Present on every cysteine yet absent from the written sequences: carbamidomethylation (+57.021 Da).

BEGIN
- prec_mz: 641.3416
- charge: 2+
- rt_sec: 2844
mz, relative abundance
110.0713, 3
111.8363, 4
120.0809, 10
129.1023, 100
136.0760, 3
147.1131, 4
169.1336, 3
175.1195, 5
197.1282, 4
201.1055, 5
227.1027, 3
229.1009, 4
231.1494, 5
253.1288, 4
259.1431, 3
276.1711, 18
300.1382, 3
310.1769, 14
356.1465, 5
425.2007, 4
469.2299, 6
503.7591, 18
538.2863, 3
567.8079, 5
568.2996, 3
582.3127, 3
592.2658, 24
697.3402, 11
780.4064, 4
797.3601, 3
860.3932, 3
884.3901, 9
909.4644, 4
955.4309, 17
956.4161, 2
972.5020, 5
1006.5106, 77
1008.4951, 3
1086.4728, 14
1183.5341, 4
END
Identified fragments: 120.0809 immonium F | 129.1023 y1-H2O | 136.0760 immonium Y | 147.1131 y1 | 227.1027 int PE | 259.1431 b2-NH3 | 276.1711 b2 | 310.1769 y2 | 356.1465 int PEE | 425.2007 y3 | 469.2299 int PEEL | 503.7591 y8^2+ | 538.2863 y4 | 567.8079 y9^2+ | 582.3127 int PEELI | 697.3402 int PEELID | 780.4064 y6 | 909.4644 y7 | 972.5020 b8 | 1006.5106 y8
Candidates, best first:
1. FKPEELIDYK (prob. 0.99)
Modifications: none
Precursor error: +2.6 ppm
Intensity explained: 71%
Cleavages seen: 8 of 9
Cleavage: one end was not made by the enzyme
Residues whose order the peaks leave open: E5-L6

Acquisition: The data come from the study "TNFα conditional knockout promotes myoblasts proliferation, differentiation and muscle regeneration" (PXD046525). Organism(s): Mus musculus. Experimental condition: material: primary myoblasts; genotype: floxed control (Tnf flox); time: 2 days differentiation; extract: cytoplasmic protein fraction. The protease used was trypsin. Acquisition: HCD on Orbitrap Exploris 480.